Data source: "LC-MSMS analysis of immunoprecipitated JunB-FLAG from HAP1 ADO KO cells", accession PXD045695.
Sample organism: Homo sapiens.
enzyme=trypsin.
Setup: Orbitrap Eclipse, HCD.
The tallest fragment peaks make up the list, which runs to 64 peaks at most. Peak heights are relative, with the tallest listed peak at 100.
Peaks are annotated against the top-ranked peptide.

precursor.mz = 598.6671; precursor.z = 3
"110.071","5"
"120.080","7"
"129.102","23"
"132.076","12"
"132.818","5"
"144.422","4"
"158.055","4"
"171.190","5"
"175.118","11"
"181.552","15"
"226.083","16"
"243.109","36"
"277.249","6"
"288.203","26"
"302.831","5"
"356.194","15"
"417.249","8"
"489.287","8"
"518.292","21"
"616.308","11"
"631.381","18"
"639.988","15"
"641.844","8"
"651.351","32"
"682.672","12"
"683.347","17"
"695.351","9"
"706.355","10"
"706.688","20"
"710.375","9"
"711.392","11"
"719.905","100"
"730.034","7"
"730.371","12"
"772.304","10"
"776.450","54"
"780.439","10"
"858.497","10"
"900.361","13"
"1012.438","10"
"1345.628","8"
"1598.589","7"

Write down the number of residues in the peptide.
Residues: 15.

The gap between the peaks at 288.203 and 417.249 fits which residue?
The two peaks differ by 129.046; this matches glutamate (E), residue mass 129.043.

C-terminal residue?
Arginine (R)

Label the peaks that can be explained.
175.12 (y1), 288.20 (y2), 417.25 (y3), 518.29 (y4), 631.38 (y5), 858.50 (y7), 719.91 (y12²⁺), 776.45 (y13²⁺), 243.11 (b2), 356.19 (b3), 711.39 (y12-NH3²⁺), 226.08 (b2-NH3), 695.35 (internal-PRTPEN)

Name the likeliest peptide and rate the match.
NQIPRTPENLITEIR 99%